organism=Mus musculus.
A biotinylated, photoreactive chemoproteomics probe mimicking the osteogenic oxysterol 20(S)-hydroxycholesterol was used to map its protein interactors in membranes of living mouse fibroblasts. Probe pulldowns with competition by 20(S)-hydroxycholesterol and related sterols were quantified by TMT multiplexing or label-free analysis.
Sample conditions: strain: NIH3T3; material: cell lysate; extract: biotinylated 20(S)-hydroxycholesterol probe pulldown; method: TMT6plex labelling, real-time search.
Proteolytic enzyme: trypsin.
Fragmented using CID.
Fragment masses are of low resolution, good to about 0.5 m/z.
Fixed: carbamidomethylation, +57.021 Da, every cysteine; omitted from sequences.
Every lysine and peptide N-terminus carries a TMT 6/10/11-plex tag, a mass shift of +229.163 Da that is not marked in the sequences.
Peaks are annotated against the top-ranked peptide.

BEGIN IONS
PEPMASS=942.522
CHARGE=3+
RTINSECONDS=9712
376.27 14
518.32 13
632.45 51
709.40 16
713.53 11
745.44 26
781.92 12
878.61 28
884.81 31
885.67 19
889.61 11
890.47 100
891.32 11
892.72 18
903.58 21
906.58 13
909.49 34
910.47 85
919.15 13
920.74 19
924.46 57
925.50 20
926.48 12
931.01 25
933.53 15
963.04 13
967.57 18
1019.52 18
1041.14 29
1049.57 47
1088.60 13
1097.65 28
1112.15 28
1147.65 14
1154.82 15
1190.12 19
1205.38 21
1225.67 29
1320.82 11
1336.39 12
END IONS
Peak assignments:
ion	m/z
y1 +K	376.27
y3 +AA	518.32
y4 +N	632.45
y5 +I	745.44
y6 +F	892.72
y10	1320.82
b7	1049.57
b14^2	903.58
b15^2 +Q	967.57
b16^2 +F	1041.14
b17^2 +I	1097.65
b18^2 +N	1154.82
b19^2 +A	1190.12
b20^2 +A	1225.67
b8-NH3	1147.65
b17-H2O^2	1088.60
y12^2 or b12^2	781.92
Leading candidate: RLGEHNIDVLEGNEQFINAAK
Match probability: 90%
Runners-up: n/a
Formula: C118[13C]8H203N33[15N]2O38; Monoisotopic mass: 2824.5237 Da; Bond coverage: 9 of 20; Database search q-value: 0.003; Source protein: Trypsin (P00761); Taxon: Sus scrofa; Precursor neutral mass: 2824.544 Da; Order taken from the database: R1-I7, D8-E11, G12-E14